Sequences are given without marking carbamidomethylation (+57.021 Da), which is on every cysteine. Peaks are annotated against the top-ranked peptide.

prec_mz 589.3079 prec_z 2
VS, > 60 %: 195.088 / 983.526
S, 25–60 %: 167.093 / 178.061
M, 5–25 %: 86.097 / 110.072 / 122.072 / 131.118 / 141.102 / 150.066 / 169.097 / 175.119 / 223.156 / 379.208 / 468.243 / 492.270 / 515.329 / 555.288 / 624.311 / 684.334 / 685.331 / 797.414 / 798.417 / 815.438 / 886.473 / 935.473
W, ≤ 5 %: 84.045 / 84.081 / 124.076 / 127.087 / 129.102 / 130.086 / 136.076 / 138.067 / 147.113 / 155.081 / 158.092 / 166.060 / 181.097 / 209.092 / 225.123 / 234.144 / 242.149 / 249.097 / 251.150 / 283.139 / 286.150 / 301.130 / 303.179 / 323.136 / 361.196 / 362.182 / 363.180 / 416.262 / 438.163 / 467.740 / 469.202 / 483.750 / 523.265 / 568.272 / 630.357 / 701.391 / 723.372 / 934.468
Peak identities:
175.119	y1
303.179	y2
416.262	y3
515.329	y4
630.357	y5
701.391	y6
815.438	y7
886.473	y8
983.526	y9
492.270	y9^2
195.088	b2
363.180	b4
158.092	y1-NH3
286.150	y2-NH3
798.417	y7-NH3
483.750	y9-NH3^2
167.093	a2
141.102	internal PA-CO
169.097	internal PA
242.149	internal LQ
283.139	internal PAN
469.202	internal PANAD
568.272	internal PANADV
84.045	imm. Q-NH3
86.097	imm. L/I
110.072	imm. H
Matches:
1. GHPANADVLQR - 99%
Mods: none; Chemical formula: C49H80N18O16; Bond coverage: 9 of 10; Organism: Myxococcus xanthus; Observed mass: 1176.601 Da; Order not shown by the fragments: G1-H2

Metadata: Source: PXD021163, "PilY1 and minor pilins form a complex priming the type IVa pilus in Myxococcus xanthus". Biological source: Myxococcus xanthus DK 1622. Enzyme: trypsin. The spectra were recorded on Q Exactive.